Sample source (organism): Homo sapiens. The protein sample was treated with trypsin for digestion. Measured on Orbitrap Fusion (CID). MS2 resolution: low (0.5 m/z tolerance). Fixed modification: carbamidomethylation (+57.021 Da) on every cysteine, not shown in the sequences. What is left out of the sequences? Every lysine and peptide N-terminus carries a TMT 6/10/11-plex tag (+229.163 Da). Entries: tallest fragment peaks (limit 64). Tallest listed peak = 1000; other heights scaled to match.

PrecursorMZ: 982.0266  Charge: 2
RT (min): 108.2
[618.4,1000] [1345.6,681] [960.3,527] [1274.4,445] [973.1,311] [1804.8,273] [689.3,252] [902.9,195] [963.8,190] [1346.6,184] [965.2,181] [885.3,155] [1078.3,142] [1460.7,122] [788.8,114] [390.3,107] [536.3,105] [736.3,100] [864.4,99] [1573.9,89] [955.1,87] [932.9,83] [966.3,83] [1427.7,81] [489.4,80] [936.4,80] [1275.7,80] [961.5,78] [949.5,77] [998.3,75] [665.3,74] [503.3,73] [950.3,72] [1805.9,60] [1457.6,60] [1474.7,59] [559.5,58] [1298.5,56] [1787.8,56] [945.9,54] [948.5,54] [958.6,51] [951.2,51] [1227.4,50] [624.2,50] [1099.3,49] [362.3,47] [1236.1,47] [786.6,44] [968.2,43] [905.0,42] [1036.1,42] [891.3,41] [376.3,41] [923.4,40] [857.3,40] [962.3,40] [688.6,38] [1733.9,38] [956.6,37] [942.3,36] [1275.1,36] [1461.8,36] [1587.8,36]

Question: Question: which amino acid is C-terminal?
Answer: Lysine, i.e. K.

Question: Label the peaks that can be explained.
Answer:
376.3: y1 +K
536.3: y2 +C
665.3: y3 +E
736.3: y4 +A
864.4: y5 +Q
965.2: y6 +T
1078.3: y7 +L
1274.4: y9 +PV
1345.6: y10 +A
1460.7: y11 +D
1573.9: y12 +L
390.3: b1 +C
503.3: b2 +L
618.4: b3 +D
689.3: b4 +A
786.6: b5 +P
885.3: b6 +V
1227.4: b9 +LTQ
1298.5: b10 +A
1427.7: b11 +E
1587.8: b12 +C
948.5: y6-NH3
362.3: a1
973.1: prec-H2O²⁺
966.3: y6 M+1
1346.6: y10 M+1
1461.8: y11 M+1

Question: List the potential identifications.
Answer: CLDAPVLTQAECK
Estimated confidence: 99%

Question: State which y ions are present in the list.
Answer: y1, y2, y3, y4, y5, y6, y7, y9, y10, y11 and y12.

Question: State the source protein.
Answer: Trypsin-3 (PRSS3, P35030), residues 217 to 229.

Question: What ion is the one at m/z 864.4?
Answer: The identity of the m/z 864.4 peak is y5: the last 5 residues (QAECK), charge 1+.

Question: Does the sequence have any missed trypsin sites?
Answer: No, none.